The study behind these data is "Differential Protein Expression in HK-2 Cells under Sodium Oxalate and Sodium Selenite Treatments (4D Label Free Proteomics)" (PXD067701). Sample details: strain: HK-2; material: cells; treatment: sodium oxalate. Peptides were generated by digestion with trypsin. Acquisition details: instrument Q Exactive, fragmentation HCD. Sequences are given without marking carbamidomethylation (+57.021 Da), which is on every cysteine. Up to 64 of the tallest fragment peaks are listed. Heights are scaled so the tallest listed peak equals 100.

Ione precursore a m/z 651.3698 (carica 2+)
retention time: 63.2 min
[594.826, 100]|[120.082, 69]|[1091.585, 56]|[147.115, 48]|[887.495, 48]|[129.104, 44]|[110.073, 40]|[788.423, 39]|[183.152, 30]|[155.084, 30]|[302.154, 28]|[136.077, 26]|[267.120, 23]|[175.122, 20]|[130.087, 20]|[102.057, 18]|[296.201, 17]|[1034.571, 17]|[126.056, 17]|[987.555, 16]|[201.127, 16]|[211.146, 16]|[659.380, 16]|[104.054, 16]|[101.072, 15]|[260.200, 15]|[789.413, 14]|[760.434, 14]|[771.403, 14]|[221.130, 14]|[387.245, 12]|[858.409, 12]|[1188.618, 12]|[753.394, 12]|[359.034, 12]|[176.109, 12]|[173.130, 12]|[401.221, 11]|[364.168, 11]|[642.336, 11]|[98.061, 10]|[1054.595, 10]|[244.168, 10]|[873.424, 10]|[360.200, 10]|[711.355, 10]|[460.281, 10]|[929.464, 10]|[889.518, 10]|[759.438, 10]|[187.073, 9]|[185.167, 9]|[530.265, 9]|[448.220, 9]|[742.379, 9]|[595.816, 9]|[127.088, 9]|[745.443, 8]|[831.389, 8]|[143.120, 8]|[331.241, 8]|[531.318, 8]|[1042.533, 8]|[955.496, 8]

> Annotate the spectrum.
147.12 → y1 +K
260.20 → y2 +L
331.24 → y3 +A
460.28 → y4 +E
531.32 → y5 +A
659.38 → y6 +Q
788.42 → y7 +E
887.50 → y8 +V
1034.57 → y9 +F
1091.59 → y10 +G
594.83 → y11(2+) +P
211.15 → b2 +LP
771.40 → b7
1042.53 → b10 +AEA
129.10 → y1-H2O
130.09 → y1-NH3
753.39 → b7-H2O
183.15 → a2
127.09 → int PG-CO
155.08 → int PG
302.15 → int PGF
401.22 → int PGFV
530.27 → int PGFVE
101.07 → imm(Q)
102.06 → imm(E)
120.08 → imm(F)

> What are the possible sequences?
* LPGFVEQAEALK, 99%

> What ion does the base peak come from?
m/z 594.826 corresponds to y11(2+), i.e. the last 11 residues (PGFVEQAEALK), charge 2+.

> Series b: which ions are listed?
b2, b7 and b10.